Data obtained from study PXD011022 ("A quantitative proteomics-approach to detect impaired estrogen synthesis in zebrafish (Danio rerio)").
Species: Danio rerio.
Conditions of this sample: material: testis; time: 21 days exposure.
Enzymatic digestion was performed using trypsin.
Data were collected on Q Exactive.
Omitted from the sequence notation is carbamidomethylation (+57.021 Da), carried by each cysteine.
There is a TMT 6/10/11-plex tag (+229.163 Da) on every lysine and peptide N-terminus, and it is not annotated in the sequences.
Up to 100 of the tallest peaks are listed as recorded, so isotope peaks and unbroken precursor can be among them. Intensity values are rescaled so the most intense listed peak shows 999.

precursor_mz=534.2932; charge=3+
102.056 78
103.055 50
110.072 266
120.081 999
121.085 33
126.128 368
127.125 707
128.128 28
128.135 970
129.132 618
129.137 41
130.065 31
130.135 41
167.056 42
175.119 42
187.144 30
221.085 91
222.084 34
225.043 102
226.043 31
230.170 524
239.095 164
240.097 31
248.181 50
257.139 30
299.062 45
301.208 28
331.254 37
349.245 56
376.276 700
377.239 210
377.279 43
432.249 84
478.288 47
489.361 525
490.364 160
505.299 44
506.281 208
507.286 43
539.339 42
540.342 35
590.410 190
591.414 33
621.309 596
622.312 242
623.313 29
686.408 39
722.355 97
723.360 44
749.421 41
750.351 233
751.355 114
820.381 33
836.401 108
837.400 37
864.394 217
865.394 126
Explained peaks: y1 +K = 376.276 | y2 +L = 489.361 | y3 +T = 590.410 | b1 +F = 377.239 | b2 +E = 506.281 | b3 +D = 621.309 | b4 +E = 750.351 | b5 +N = 864.394 | a1 = 349.245 | a2 = 478.288 | a4 = 722.355 | a5 = 836.401 | imm E = 102.056 | imm F = 120.081 | tag ion = 230.170 | tag reporter = 126.128 | tag reporter = 127.125 | tag reporter = 128.128 | tag reporter = 128.135 | tag reporter = 129.132 | tag reporter = 129.137 | tag reporter = 130.135 | imm F isotope = 121.085 | y1 isotope = 377.279 | y2 isotope = 490.364 | b2 isotope = 507.286 | y3 isotope = 591.414 | b3 isotope = 622.312 | b3 2nd isotope = 623.313 | a4 isotope = 723.360 | b4 isotope = 751.355 | a5 isotope = 837.400 | b5 isotope = 865.394
Possible identities:
1. FEDENFTLK	0.90
Modified residues: only the fixed ones; Formula: C68[13C]8H115N13[15N]2O22; Mass error: +1.7 ppm; Cleavages seen: 8 of 8; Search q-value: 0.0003; Residues the ladder does not order: none